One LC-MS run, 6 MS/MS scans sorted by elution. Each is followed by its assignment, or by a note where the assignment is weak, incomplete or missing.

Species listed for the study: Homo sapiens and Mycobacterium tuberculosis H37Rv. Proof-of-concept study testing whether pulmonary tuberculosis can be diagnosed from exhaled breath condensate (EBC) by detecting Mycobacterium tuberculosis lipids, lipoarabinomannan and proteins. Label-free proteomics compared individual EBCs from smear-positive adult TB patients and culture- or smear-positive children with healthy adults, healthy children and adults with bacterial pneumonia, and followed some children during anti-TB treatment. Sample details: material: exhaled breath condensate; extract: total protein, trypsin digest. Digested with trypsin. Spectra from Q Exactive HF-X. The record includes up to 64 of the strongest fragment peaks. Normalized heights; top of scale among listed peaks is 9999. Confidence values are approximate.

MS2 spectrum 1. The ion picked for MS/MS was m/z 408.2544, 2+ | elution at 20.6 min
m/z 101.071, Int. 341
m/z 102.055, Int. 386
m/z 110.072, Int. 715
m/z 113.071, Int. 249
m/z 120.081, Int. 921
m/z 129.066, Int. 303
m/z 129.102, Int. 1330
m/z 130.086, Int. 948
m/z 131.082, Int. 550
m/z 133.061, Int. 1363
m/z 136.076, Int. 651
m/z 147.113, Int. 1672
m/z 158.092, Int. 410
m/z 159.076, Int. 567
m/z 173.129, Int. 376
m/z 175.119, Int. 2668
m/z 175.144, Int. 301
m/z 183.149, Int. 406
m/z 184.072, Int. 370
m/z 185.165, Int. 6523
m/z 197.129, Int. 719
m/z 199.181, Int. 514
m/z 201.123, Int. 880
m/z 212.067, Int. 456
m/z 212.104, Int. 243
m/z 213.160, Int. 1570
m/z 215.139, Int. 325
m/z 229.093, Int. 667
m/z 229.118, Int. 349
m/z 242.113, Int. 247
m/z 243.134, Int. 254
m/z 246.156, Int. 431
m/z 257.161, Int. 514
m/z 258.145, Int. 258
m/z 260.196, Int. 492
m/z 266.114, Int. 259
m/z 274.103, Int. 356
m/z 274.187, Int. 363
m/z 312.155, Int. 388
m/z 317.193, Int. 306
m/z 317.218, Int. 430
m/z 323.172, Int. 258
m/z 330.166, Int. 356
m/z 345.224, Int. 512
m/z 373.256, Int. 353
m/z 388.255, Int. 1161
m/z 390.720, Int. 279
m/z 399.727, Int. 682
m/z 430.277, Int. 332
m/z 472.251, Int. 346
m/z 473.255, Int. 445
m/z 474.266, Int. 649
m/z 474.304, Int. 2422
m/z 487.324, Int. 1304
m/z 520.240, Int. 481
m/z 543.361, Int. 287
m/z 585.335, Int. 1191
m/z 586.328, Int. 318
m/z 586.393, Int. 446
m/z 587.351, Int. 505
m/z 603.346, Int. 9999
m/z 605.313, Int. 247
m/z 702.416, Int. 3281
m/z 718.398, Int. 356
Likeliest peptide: IVETVVR [95%]
Mods: none; Precursor mass error: +3.7 ppm; Bond coverage: 6 of 6; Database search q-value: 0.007; Protein: Small ribosomal subunit protein uS10 (rpsJ, P9WH67); Position in protein: 25-31; Neutral mass: 814.494 Da
Interpreted peaks:
E immonium 102.055
y1-NH3 158.092
int(TV-CO) 173.129
y1 175.119
a2 185.165
int(TV) 201.123
b2 213.160
int(VE) 229.118
y2-NH3 257.161
y2 274.187
int(VET-H2O) 312.155
int(VET) 330.166
y3 373.256
y4 474.304
y5-H2O 585.335
y5 603.346
y6 702.416

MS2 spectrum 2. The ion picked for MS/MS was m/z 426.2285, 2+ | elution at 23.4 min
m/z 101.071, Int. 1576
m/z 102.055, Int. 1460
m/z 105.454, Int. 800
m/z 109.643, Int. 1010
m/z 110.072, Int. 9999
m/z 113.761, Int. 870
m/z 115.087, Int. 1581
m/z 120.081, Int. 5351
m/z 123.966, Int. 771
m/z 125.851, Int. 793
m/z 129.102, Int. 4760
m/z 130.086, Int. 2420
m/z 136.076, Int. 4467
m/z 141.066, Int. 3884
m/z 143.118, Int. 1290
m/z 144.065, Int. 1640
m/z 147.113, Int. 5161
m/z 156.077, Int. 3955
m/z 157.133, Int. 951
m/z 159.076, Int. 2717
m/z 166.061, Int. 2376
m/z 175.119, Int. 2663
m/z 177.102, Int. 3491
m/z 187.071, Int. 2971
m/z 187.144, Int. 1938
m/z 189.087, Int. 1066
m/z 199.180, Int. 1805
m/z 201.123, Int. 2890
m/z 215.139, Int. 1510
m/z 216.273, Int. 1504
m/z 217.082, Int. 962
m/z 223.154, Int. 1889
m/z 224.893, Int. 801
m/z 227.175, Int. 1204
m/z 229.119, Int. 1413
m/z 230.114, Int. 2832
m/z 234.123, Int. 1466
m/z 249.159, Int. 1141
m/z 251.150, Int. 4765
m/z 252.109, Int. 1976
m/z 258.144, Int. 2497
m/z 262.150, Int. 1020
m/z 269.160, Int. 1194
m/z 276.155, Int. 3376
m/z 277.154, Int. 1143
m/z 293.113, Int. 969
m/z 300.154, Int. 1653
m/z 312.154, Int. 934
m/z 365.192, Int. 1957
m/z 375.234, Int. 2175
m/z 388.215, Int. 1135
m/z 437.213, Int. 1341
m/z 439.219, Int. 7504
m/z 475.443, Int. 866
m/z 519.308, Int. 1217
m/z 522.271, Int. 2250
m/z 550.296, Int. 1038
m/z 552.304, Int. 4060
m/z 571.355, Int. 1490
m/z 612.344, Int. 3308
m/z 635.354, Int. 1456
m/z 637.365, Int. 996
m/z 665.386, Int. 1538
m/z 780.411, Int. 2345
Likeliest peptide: ADLIYEK [95%]
Mods: none; Precursor mass error: -1.4 ppm; Bond coverage: 6 of 6; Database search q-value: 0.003; Protein: NADH-quinone oxidoreductase subunit I (nuoI, P9WJG9); Position in protein: 155-161; Neutral mass: 850.442 Da
Interpreted peaks:
E immonium 102.055
y1-H2O 129.102
y1-NH3 130.086
Y immonium 136.076
y1 147.113
a2 159.076
b2 187.071
y2-H2O 258.144
y2 276.155
b3 300.154
y3 439.219
y4 552.304
y5 665.386
y6 780.411

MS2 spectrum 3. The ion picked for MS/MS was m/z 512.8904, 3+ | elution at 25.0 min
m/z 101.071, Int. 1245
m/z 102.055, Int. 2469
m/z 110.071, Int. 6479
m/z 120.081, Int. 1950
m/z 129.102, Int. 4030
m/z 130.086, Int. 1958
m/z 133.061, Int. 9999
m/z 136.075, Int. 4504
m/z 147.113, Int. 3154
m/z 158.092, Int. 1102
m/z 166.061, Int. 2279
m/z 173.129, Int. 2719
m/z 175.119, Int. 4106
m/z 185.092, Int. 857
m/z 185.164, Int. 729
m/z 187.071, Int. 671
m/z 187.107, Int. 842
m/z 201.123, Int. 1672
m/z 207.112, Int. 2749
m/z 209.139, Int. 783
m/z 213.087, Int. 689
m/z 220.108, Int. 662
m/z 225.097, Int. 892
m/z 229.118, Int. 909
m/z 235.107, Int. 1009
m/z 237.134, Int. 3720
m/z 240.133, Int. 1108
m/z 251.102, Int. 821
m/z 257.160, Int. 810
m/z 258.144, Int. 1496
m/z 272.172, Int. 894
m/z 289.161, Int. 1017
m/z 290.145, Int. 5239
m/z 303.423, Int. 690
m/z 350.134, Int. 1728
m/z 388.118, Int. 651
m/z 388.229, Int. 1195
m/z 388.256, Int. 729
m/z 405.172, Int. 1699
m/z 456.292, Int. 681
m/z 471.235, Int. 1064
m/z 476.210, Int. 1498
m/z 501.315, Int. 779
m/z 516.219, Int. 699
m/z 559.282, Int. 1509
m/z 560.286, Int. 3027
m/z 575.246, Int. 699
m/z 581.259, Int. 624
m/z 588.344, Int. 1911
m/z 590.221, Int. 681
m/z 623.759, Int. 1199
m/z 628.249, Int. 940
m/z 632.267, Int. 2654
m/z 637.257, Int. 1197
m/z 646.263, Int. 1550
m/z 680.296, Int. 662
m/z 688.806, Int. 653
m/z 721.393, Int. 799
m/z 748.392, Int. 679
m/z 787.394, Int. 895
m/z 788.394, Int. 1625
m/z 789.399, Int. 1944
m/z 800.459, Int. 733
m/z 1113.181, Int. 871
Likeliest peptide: no confident match
Neutral mass: 1535.649 Da

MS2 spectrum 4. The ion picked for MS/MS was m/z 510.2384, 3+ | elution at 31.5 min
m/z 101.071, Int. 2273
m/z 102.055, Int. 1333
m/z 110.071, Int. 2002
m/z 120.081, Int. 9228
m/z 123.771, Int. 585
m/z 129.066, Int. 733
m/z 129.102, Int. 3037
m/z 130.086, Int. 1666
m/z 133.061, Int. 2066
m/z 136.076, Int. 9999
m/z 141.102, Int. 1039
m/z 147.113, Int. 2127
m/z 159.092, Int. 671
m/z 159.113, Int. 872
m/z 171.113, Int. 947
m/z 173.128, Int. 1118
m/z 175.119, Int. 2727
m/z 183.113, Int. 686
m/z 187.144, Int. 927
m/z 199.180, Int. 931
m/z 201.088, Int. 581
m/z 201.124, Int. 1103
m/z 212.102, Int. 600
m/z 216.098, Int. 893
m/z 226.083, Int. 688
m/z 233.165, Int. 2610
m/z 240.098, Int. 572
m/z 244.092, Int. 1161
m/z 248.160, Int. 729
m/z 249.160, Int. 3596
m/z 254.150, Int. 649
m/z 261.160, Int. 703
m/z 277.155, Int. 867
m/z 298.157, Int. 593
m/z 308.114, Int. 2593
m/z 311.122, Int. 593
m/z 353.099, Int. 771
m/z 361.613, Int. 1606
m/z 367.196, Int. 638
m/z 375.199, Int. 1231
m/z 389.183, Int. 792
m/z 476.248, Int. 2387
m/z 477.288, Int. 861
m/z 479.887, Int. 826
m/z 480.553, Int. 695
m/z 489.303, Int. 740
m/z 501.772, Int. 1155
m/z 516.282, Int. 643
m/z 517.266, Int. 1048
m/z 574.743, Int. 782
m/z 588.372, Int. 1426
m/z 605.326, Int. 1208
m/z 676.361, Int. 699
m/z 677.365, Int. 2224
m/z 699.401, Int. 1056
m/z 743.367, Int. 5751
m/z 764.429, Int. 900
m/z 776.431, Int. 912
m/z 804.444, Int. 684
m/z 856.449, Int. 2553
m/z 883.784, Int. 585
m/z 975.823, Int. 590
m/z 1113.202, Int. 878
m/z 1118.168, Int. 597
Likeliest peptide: no reliable match
Neutral mass: 1527.693 Da

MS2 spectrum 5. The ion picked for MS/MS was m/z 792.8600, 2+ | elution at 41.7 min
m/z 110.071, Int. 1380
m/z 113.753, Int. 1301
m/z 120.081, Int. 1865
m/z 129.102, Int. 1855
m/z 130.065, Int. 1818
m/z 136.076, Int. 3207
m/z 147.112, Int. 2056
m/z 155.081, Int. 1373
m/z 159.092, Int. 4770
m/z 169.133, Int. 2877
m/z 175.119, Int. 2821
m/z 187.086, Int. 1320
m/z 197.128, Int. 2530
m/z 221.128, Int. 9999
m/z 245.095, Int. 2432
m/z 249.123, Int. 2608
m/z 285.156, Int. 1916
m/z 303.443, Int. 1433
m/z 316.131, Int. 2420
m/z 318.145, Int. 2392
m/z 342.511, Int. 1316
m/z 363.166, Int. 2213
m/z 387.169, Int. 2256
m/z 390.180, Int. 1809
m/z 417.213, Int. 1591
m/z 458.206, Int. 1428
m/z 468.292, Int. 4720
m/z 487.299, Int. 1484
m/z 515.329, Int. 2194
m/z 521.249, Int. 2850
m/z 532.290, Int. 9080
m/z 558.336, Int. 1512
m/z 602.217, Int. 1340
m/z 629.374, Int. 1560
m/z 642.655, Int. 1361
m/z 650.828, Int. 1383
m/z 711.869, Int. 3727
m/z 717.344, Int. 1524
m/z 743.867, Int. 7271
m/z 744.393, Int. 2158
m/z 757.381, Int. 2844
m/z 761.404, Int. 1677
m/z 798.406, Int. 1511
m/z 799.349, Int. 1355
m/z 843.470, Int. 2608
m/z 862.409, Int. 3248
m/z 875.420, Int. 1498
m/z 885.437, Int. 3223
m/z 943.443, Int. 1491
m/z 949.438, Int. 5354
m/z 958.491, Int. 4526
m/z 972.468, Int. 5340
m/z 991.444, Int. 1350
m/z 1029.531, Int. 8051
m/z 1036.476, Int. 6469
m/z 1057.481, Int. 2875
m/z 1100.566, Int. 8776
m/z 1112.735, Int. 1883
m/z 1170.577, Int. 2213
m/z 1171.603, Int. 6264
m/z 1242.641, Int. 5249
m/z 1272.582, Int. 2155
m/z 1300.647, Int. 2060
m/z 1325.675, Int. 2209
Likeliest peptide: TFGGWSSAGSDPM[+15.9949]LR [95%]
Mods: oxidation on M13; Precursor mass error: +1.0 ppm; Bond coverage: 7 of 14; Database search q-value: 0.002; Protein: ESX-5 secretion system protein EccC5 (eccC5, P9WNA5); Position in protein: 1322-1336; Neutral mass: 1583.705 Da
Interpreted peaks:
F immonium 120.081
W immonium 159.092
y1 175.119
a2 221.128
b2 249.123
b4 363.166
y4-CH4SO 468.292
y4 532.290
y8-CH4SO 798.406
y8 862.409
y9-CH4SO 885.437
y9 949.438
y10-CH4SO 972.468
y10 1036.476

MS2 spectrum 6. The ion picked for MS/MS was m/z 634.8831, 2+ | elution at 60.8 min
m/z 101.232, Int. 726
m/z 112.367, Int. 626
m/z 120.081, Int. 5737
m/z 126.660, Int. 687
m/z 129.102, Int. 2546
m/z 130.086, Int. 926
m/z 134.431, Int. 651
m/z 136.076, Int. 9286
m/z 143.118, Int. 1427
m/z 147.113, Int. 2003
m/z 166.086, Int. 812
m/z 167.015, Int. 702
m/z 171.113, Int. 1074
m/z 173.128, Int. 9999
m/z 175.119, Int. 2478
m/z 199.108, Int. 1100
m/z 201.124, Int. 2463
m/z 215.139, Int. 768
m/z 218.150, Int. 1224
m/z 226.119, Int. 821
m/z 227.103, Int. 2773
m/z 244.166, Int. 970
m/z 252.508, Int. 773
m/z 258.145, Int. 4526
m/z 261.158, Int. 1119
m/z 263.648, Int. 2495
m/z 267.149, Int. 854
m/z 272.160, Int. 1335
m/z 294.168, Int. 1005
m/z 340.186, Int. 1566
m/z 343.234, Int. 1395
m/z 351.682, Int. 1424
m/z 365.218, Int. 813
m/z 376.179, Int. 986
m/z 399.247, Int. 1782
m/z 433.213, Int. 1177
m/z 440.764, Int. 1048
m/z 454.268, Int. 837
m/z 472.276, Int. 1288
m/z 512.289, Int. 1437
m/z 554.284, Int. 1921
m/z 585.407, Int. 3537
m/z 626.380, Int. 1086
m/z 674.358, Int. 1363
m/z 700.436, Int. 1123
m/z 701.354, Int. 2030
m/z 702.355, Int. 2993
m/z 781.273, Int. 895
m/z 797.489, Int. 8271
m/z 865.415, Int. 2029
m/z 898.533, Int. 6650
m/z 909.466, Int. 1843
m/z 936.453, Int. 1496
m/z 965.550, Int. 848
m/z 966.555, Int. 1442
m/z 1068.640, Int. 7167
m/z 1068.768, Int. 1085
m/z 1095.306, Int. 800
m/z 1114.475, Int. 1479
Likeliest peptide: SIGITPDALILR [98%]
Mods: none; Precursor mass error: +1.3 ppm; Bond coverage: 7 of 11; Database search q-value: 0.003; Protein: CTP synthase (pyrG, P9WHK7); Position in protein: 212-223; Neutral mass: 1267.752 Da
Interpreted peaks:
int(IG-CO) 143.118
int(IG) 171.113
a2 173.128
y1 175.119
int(TP) 199.108
b2 201.124
int(IT) 215.139
b3 258.145
int(GIT) 272.160
y7 2+ 399.247
y8-H2O 2+ 440.764
b5-H2O 454.268
b5 472.276
y5 585.407
y6 700.436
y7 797.489
y8 898.533
y10 1068.640